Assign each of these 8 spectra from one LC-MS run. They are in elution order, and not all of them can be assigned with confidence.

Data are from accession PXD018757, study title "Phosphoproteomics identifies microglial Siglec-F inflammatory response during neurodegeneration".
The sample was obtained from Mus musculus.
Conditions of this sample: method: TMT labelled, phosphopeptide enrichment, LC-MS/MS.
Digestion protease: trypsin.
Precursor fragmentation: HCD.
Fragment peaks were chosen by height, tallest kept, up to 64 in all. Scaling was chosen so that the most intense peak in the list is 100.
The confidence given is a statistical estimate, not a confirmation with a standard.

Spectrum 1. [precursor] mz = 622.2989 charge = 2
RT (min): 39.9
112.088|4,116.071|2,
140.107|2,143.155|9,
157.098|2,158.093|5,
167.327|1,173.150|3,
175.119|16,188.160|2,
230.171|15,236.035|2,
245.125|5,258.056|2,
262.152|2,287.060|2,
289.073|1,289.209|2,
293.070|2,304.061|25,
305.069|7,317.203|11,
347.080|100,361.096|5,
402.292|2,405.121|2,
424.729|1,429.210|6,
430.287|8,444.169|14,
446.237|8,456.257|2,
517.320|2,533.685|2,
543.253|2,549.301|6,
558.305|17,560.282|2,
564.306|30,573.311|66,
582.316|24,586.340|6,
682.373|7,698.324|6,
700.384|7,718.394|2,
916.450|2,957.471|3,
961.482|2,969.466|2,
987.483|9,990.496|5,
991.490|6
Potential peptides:
* [TMT6plex]-SLSS[Phospho]NPSSR: 95%
Formula: C44[13C]4H84N14[15N]O21P
Calculated mass: 1242.5808 Da
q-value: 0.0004
Stretches of unproven order: P6-S7
Fragment ions: {"175.119": "y1", "262.152": "y2", "446.237": "y4", "560.282": "y5", "317.203": "b1", "430.287": "b2", "517.320": "b3", "158.093": "y1-NH3", "245.125": "y2-NH3", "429.210": "y4-NH3", "543.253": "y5-NH3", "586.340": "b4-H3PO4", "700.384": "b5-H3PO4", "289.209": "a1", "402.292": "a2", "573.311": "p-H3PO4++", "112.088": "Imm-R-NH3", "230.171": "whole tag"}

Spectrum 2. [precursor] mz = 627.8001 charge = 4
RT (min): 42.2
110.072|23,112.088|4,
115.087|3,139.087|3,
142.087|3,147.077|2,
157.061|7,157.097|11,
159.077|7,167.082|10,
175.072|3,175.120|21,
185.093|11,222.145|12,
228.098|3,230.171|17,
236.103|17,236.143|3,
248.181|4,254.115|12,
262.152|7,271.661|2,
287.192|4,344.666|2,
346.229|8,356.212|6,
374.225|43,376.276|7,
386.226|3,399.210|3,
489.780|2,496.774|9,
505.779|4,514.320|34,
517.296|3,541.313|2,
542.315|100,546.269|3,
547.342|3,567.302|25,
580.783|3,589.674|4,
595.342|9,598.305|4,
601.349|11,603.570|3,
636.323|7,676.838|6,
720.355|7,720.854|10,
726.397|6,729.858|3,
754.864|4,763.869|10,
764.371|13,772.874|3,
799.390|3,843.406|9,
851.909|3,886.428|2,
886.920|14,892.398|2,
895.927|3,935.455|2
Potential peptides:
* [TMT6plex]-GSPAPSSASSSASDLSRS[Phospho]PAHSR: 95%
Formula: C95[13C]4H164N32[15N]O41P
Calculated mass: 2507.1605 Da
Organism: Mus musculus
Stretches of unproven order: P3-A4, P5-S6, S7-S18, P19-A20
Fragment ions: {"175.120": "y1", "262.152": "y2", "399.210": "y3", "567.302": "y5", "287.192": "b1", "374.225": "b2", "542.315": "b4", "726.397": "b6", "636.323": "y6-H3PO4", "496.774": "y9-H3PO4++", "676.838": "y13-H3PO4++", "720.355": "y14-H3PO4++", "763.869": "y15-H3PO4++", "799.390": "y16-H3PO4++", "886.428": "y18-H3PO4++", "356.212": "b2-H2O", "346.229": "a2", "514.320": "a4", "147.077": "int. SS-CO", "157.061": "int. SS-H2O", "157.097": "int. SP-CO", "159.077": "int. SA", "167.082": "int. SP-H2O", "175.072": "int. SS", "185.093": "int. SP", "110.072": "Imm-H", "112.088": "Imm-R-NH3", "230.171": "whole tag", "720.854": "y14-H3PO4++ isotope", "764.371": "y15-H3PO4++ isotope"}

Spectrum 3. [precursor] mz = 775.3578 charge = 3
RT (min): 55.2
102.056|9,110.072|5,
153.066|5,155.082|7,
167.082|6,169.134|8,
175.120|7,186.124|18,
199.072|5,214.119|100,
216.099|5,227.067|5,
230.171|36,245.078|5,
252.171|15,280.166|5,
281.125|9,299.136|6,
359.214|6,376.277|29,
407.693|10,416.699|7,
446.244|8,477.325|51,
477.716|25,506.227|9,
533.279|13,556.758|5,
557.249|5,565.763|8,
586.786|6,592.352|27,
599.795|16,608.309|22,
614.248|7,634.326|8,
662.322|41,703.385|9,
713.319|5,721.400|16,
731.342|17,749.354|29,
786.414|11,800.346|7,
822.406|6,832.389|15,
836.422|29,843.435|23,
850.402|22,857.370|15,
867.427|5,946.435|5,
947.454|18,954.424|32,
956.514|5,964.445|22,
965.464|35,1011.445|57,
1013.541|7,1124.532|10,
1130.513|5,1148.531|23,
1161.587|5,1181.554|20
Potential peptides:
* [TMT6plex]-ESSESTNTT[Phospho]IEDEDTK[TMT6plex]: 80%
* [TMT6plex]-ESSESTNT[Phospho]TIEDEDTK[TMT6plex]: 15%
Organism: Mus musculus
Fragment ions, taking the likeliest candidate: {"376.277": "y1", "477.325": "y2", "592.352": "y3", "721.400": "y4", "836.422": "y5", "965.464": "y6", "359.214": "b1", "446.244": "b2", "533.279": "b3", "662.322": "b4", "749.354": "b5", "850.402": "b6", "964.445": "b7", "703.385": "y4-H2O", "947.454": "y6-H2O", "1161.587": "y8-H3PO4", "731.342": "b5-H2O", "832.389": "b6-H2O", "946.435": "b7-H2O", "1148.531": "b9-H3PO4", "634.326": "a4", "822.406": "a6", "216.099": "int. TN", "227.067": "int. ED-H2O", "245.078": "int. ED", "102.056": "Imm-E", "230.171": "whole tag"}

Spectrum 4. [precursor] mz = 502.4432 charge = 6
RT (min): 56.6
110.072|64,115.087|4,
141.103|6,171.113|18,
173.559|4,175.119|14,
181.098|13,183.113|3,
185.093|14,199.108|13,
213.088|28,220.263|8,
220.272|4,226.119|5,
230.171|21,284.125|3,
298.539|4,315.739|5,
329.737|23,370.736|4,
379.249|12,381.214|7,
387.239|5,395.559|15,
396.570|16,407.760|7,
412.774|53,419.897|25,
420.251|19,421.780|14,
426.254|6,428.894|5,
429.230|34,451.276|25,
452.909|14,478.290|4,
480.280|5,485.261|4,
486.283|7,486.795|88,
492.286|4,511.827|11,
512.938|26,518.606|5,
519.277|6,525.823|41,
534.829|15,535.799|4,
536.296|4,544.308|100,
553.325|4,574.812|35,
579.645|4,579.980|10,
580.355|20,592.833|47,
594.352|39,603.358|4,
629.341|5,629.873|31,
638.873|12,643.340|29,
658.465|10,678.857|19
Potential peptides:
* [TMT6plex]-AK[TMT6plex]PS[Phospho]PEHAPTISAPDASGPQK[TMT6plex]R: 99%
Formula: C120[13C]12H217N33[15N]3O41P
Calculated mass: 3008.6053 Da
Organism: Mus musculus
Stretches of unproven order: A1-K2, P3-E6, T10-A13, P19-K21
Fragment ions: {"175.119": "y1", "379.249": "y4++", "407.760": "y5++", "451.276": "y6++", "486.795": "y7++", "544.308": "y8++", "592.833": "y9++", "395.559": "y9+++", "658.465": "b2", "329.737": "b2++", "574.812": "b6++", "643.340": "b7++", "429.230": "b7+++", "678.857": "b8++", "452.909": "b8+++", "485.261": "b9+++", "370.736": "y4-NH3++", "535.799": "y8-NH3++", "412.774": "b4-H3PO4++", "525.823": "b6-H3PO4++", "594.352": "b7-H3PO4++", "629.873": "b8-H3PO4++", "171.113": "int. PT-CO", "181.098": "int. PT-H2O", "185.093": "int. PD-CO", "199.108": "int. PT", "213.088": "int. PD", "226.119": "int. PQ", "284.125": "int. APD", "110.072": "Imm-H", "230.171": "whole tag", "536.296": "y8-NH3++ isotope"}

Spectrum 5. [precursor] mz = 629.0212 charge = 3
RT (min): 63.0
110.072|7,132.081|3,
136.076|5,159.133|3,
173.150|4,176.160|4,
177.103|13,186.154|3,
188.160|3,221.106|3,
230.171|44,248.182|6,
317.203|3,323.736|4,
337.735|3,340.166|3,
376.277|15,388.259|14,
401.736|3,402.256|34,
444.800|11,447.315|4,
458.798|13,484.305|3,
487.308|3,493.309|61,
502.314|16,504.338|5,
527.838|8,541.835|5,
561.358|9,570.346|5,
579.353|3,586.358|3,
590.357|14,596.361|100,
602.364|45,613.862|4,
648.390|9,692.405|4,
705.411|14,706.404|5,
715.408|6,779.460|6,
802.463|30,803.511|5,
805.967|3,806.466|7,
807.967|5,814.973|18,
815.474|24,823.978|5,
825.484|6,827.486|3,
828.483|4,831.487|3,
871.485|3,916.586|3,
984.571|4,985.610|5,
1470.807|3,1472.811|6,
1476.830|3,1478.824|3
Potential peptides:
* [TMT6plex]-SK[TMT6plex]ELS[Phospho]PGSGQK[TMT6plex]: 99%
Formula: C70[13C]12H141N17[15N]3O27P
Calculated mass: 1884.0326 Da
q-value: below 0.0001
Organism: Mus musculus
Stretches of unproven order: none
Fragment ions: {"376.277": "y1", "504.338": "y2", "561.358": "y3", "648.390": "y4", "705.411": "y5", "802.463": "y6", "401.736": "y6++", "317.203": "b1", "337.735": "b2++", "803.511": "b3", "402.256": "b3++", "916.586": "b4", "458.798": "b4++", "487.308": "y2-NH3", "871.485": "y7-H3PO4", "984.571": "y8-H3PO4", "985.610": "b5-H3PO4", "493.309": "b5-H3PO4++", "541.835": "b6-H3PO4++", "570.346": "b7-H3PO4++", "613.862": "b8-H3PO4++", "706.404": "b10-H3PO4++", "596.361": "p-H3PO4+++", "230.171": "whole tag"}

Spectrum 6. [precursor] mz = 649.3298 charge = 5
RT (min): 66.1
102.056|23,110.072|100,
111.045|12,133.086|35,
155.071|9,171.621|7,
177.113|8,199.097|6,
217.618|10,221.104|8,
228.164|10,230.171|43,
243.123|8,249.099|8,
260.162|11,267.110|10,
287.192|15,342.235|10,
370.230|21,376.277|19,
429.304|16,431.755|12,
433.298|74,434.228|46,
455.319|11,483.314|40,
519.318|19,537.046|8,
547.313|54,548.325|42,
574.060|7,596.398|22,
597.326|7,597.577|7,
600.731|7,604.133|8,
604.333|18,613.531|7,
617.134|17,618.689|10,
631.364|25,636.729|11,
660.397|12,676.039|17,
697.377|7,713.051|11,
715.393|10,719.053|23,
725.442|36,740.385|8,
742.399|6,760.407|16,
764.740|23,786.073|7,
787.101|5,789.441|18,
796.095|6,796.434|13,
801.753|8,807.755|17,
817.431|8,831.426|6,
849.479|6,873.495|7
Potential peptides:
* [TMT6plex]-GM[Oxidation]IIEHEGDRPAS[Phospho]K[TMT6plex]TEIEM[Oxidation]DGK[TMT6plex]: 50%
* [TMT6plex]-GM[Oxidation]IIEHEGDRPASK[TMT6plex]T[Phospho]EIEM[Oxidation]DGK[TMT6plex]: 40%
Fragment ions, taking the likeliest candidate: {"376.277": "y1", "433.298": "y2", "548.325": "y3", "287.192": "b1", "434.228": "b2", "547.313": "b3", "660.397": "b4", "789.441": "b5", "631.364": "y4-CH4SO", "760.407": "y5-CH4SO", "873.495": "y6-CH4SO", "370.230": "b2-CH4SO", "483.314": "b3-CH4SO", "596.398": "b4-CH4SO", "725.442": "b5-CH4SO", "519.318": "a3", "102.056": "Imm-E", "110.072": "Imm-H", "230.171": "whole tag"}

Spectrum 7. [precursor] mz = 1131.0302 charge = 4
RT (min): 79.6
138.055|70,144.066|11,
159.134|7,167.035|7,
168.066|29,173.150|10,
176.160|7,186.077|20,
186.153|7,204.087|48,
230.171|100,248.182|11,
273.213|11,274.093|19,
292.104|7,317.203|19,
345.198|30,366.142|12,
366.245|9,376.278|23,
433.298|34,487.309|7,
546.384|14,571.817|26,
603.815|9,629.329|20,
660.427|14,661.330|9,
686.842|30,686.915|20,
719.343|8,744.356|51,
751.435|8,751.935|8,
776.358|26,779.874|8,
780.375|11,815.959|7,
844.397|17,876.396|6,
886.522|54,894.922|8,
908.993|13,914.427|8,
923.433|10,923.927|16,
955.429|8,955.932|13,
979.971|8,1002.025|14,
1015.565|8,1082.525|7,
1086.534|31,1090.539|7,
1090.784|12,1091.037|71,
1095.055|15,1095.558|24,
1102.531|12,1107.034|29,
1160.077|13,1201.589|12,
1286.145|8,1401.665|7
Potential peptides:
* [TMT6plex]-DM[Oxidation]K[TMT6plex]GGQDDDDAETGLT[Phospho]EGEGEGEEEK[TMT6plex]EPENLGK[TMT6plex]: 90%
* [TMT6plex]-DM[Oxidation]K[TMT6plex]GGQDDDDAET[Phospho]GLTEGEGEGEEEK[TMT6plex]EPENLGK[TMT6plex]: 5%
Formula: C171[13C]16H299N42[15N]4O78PS
Calculated mass: 4520.0721 Da
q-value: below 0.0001
Stretches of unproven order: M2-D7, A11-E12, T13-G14, L15-E17, G18-E19, G20-E21, G22-E23, P28-E29
Fragment ions, taking the likeliest candidate: {"376.278": "y1", "433.298": "y2", "546.384": "y3", "660.427": "y4", "886.522": "y6", "1015.565": "y7", "686.915": "y8++", "751.435": "y9++", "815.959": "y10++", "908.993": "y12++", "1002.025": "y14++", "1095.055": "y16++", "345.198": "b1", "603.815": "b7++", "661.330": "b8++", "776.358": "b10++", "876.396": "b12++", "955.429": "b14++", "1086.534": "y16-NH3++", "1286.145": "y20-H3PO4++", "317.203": "a1", "230.171": "whole tag", "751.935": "y9++ isotope", "955.932": "b14++ isotope", "1095.558": "y16++ isotope"}

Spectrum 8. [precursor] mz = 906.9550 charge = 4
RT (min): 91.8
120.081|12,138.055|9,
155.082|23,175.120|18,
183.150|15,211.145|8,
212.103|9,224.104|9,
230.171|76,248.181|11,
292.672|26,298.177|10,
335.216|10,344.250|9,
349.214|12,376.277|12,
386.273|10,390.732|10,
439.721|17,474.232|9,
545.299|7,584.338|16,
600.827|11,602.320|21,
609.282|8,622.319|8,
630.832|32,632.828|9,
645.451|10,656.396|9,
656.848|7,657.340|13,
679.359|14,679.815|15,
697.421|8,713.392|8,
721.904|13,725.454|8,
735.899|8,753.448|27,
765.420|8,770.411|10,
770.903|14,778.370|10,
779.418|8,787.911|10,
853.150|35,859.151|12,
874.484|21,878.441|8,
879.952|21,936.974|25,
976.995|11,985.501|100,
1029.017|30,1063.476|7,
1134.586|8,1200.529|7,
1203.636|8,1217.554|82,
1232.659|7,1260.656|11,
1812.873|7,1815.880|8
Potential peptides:
* [TMT6plex]-RES[Phospho]LTSFGNGPLSPGGPSK[TMT6plex]PGGGGGGPGSSSTSR: 99%
Formula: C143[13C]8H245N44[15N]2O55P
Calculated mass: 3623.7735 Da
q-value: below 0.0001
Organism: Mus musculus
Stretches of unproven order: E2-G10, P11-L12, P17-S18, P20-G21, P27-S33
Fragment ions: {"175.120": "y1", "778.370": "y8", "1063.476": "y13", "1217.554": "y15", "609.282": "y15++", "787.911": "y16++", "879.952": "y18++", "936.974": "y20++", "985.501": "y21++", "657.340": "y21+++", "1029.017": "y22++", "386.273": "b1", "679.815": "b10++", "1200.529": "y15-NH3", "584.338": "b3-H3PO4", "292.672": "b3-H3PO4++", "697.421": "b4-H3PO4", "349.214": "b4-H3PO4++", "878.441": "b5-H2O", "439.721": "b5-H2O++", "545.299": "b8-H3PO4++", "1203.636": "b9-H3PO4", "602.320": "b9-H3PO4++", "1260.656": "b10-H3PO4", "630.832": "b10-H3PO4++", "679.359": "b11-H3PO4++", "735.899": "b12-H3PO4++", "779.418": "b13-H3PO4++", "155.082": "int. GP", "183.150": "int. PL-CO", "211.145": "int. PL", "212.103": "int. PGG", "298.177": "int. PLS", "753.448": "int. PGGPSK[TMT6plex]", "120.081": "Imm-F", "230.171": "whole tag"}